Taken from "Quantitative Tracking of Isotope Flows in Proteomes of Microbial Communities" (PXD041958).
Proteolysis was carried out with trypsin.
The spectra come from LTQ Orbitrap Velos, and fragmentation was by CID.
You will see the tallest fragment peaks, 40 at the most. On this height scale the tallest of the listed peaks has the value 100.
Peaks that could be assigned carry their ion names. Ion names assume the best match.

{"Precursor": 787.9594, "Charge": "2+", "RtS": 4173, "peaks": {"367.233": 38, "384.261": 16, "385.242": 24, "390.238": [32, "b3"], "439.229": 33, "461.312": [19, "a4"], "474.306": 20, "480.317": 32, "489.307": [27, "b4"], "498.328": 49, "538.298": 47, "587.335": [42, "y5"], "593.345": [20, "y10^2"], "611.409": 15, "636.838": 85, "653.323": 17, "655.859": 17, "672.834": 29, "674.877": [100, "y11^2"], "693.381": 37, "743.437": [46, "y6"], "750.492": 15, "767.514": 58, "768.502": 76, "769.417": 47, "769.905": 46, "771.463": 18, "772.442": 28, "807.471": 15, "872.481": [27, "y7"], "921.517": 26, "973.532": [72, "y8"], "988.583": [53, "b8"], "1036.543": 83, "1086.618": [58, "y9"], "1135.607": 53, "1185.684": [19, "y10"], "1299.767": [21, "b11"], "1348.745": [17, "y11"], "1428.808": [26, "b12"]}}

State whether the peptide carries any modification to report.
No reportable modification.

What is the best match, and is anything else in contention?
LIYVLTERPTIEK (prob. 0.99)

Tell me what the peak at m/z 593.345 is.
The signal at m/z 593.345 corresponds to y10^2, namely the last 10 residues (VLTERPTIEK), charge 2+.